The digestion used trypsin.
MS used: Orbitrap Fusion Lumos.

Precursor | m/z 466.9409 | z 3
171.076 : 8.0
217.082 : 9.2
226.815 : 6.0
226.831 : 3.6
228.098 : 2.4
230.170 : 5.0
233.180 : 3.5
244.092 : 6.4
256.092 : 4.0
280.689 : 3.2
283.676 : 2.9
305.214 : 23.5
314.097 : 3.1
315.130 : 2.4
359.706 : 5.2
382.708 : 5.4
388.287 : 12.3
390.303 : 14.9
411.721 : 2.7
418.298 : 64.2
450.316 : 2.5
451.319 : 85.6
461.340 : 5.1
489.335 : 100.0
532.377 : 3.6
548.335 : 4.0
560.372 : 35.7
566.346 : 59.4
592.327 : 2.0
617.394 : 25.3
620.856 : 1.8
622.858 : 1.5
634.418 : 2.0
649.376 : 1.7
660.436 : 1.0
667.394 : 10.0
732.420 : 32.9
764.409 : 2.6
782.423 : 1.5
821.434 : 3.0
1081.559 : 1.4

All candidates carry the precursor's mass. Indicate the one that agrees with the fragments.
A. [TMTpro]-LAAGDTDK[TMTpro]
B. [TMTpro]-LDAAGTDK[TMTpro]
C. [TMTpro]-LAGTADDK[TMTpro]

[TMTpro]-LAAGDTDK[TMTpro], choice A. b and y ions matched: 10 for A, 6 for B and 5 for C.

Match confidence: 99%
Peak identities:
451.319,y1
566.346,y2
283.676,y2²⁺
667.394,y3
782.423,y4
418.298,b1
489.335,b2
560.372,b3
617.394,b4
732.420,b5
548.335,y2-H2O
764.409,y4-H2O
382.708,y4-H2O²⁺
821.434,y5-H2O
390.303,a1
461.340,a2
532.377,a3
217.082,int. DT
244.092,int. AGD
315.130,int. AAGD
305.214,intact tag